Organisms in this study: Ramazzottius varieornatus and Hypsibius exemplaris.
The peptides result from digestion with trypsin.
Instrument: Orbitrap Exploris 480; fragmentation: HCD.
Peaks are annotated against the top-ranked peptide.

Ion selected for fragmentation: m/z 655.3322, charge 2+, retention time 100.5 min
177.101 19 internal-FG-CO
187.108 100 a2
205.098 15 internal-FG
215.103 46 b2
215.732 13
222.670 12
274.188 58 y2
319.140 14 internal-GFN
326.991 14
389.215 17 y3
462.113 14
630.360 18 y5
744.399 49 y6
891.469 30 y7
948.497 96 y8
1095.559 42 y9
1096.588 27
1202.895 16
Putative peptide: DVFGFNQIDVR - 99%
Modifications: none | Molecular formula: C59H88N16O18 | Matched intensity: 84% | Cleavages seen: 7 of 10 | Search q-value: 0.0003 | Source protein: SEA domain-containing protein (RvY_16167-1, A0A1D1VYW0) | Location: 1090-1100 | Taxon: Ramazzottius varieornatus | Order taken from the database: D1-V2, Q7-I8, V10-R11